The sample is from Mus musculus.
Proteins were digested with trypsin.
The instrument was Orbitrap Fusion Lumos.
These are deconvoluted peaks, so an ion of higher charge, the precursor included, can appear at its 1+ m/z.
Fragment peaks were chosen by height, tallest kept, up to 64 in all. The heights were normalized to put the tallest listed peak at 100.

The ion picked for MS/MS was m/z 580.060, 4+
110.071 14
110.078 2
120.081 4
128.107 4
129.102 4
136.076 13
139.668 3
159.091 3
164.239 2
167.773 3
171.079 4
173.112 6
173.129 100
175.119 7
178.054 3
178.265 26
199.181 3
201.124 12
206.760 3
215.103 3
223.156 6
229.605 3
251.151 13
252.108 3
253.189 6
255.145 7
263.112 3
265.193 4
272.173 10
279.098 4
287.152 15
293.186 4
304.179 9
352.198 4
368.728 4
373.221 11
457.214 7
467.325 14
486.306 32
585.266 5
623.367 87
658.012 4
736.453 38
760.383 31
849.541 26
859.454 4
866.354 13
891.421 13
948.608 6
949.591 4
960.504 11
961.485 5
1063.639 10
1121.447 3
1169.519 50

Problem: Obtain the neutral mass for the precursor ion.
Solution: 2316.211 Da, the result of (m/z minus 1.00728) times 4.

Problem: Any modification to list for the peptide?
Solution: None.

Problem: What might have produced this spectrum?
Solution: TVFRPPFDMYDVLIHLTPR [0.99]

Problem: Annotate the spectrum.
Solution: 110.071 [H immonium], 120.081 [F immonium], 136.076 [Y immonium], 173.129 [a2], 175.119 [y1], 201.124 [b2], 215.103 [DV internal], 223.156 [IH-CO internal], 251.151 [IH internal], 255.145 [y2-NH3], 272.173 [y2], 279.098 [YD internal], 304.179 [FR internal], 352.198 [HLT internal], 368.728 [y6++], 373.221 [y3], 457.214 [PPFD internal], 486.306 [y4], 623.367 [y5], 736.453 [y6], 849.541 [y7], 948.608 [y8], 960.504 [b8], 1063.639 [y9]